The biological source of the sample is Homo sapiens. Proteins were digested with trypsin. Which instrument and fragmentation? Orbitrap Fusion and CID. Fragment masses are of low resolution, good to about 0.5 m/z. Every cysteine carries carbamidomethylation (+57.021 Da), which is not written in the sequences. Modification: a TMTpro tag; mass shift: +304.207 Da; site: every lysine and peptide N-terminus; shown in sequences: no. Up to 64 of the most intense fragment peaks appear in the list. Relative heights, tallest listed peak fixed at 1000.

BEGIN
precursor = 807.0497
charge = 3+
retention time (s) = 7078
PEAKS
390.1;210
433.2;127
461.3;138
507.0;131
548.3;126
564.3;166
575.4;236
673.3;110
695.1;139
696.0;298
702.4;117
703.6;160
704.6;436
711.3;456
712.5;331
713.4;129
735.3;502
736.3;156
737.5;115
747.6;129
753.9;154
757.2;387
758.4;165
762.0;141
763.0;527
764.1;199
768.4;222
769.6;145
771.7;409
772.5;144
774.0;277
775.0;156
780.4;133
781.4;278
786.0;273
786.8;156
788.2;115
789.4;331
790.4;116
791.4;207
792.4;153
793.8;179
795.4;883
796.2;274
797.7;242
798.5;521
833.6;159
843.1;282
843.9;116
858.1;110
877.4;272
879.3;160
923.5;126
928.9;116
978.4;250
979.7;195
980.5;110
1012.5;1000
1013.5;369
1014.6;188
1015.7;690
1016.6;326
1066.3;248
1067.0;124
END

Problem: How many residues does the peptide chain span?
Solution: 20 residues long.

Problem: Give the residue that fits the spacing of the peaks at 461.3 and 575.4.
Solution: Gap 114.1: asparagine (N), residue mass 114.0.

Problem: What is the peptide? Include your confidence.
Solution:
1. QMFGPFPSSSATAACNATNR (prob. 0.99)

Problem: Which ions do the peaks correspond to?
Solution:
- 390.1: y3
- 461.3: y4
- 575.4: y5
- 735.3: y6
- 877.4: y8
- 978.4: y9
- 704.6: y14++
- 928.9: y18++
- 564.3: b2
- 711.3: b3
- 768.4: b4
- 1012.5: b6
- 771.7: b12++
- 843.1: b14++
- 1015.7: b17++
- 1066.3: b18++
- 763.0: b12-H2O++
- 798.5: b13-H2O++
- 736.3: y6 isotope
- 1013.5: b6 isotope

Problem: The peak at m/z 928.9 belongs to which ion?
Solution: At m/z 928.9 the ion is y18++, which denotes the last 18 residues (FGPFPSSSATAACNATNR), charge 2+.

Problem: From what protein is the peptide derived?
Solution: Activating signal cointegrator 1 complex subunit 3 (ASCC3, Q8N3C0), residues 117 to 136.

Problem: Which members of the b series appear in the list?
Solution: b2, b3, b4, b6, b12, b14, b17 and b18.